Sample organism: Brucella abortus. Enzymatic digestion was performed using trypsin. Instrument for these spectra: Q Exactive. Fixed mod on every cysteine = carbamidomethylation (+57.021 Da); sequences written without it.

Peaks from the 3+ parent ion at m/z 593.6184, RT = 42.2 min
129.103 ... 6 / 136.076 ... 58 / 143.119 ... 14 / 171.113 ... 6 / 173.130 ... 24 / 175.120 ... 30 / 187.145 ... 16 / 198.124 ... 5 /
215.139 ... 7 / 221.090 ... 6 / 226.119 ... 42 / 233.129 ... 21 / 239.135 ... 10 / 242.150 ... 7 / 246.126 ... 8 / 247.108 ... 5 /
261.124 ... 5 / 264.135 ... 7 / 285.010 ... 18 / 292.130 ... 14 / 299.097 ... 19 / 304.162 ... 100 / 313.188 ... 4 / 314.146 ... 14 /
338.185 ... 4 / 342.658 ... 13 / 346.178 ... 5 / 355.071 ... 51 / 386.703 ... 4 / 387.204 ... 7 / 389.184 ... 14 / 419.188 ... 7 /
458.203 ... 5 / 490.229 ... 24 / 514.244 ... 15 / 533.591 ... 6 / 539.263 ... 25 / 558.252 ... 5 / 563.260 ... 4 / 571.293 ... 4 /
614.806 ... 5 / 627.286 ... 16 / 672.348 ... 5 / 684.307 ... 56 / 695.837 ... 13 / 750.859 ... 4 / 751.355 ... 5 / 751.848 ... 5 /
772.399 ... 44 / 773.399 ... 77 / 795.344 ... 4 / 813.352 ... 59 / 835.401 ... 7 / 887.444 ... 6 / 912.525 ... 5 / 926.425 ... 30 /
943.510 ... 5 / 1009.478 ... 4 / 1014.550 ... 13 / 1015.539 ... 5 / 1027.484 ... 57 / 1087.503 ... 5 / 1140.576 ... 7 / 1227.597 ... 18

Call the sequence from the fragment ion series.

Precursor: m/z 593.6184; charge: 3+; neutral mass: 1777.833 Da.

Stepping through the y ions from the C-terminus, beginning from water plus a proton (19.018):
y1 175.120: +156.102 = R
y2 304.162: +129.042 = E
y3 419.188: +115.026 = D
y4 490.229: +71.041 = A
y5 627.286: +137.057 = H
y6 684.307: +57.021 = G
y7 813.352: +129.045 = E
y8 926.425: +113.073 = L/I
y9 1027.484: +101.059 = T
y10 1140.576: +113.092 = L/I
y11 1227.597: +87.021 = S
From the last y ion to the intact peptide (MH+): 551.24 = residues left unassigned

Beginning at a proton (1.007), read the b ions from the N-terminus:
b2 261.124: +260.117 = a gap that could be L/I + M(+15.99), or P + Y
b3 389.184: +128.060 = Q

Across the two ladders, b 389.184 to the complement of y 1227.597: 163.07 = Y

That gives [260.117]QYSLTLEGHADER; these steps do not settle the rest. Each L may be isoleucine.

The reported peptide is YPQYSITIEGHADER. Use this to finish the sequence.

Gap 260.117 -> YP (260.116)
Whole peptide: calculated 1777.827 Da, measured 1777.833.

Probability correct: 99%
Peak identities: {"136.076": "immonium Y", "175.120": "y1", "187.145": "int IT-CO", "198.124": "int PQ-CO", "215.139": "int IT", "226.119": "int PQ", "233.129": "a2", "261.124": "b2", "264.135": "int QY-CO", "292.130": "int QY", "304.162": "y2", "314.146": "y5++", "342.658": "y6++", "389.184": "b3", "419.188": "y3", "490.229": "y4", "514.244": "y9++", "539.263": "y14+++", "627.286": "y5", "684.307": "y6", "695.837": "y12++", "750.859": "y13-H2O++", "751.355": "y13-NH3++", "795.344": "y7-H2O", "813.352": "y7", "835.401": "b7-H2O", "926.425": "y8", "1009.478": "y9-H2O", "1027.484": "y9", "1140.576": "y10", "1227.597": "y11"}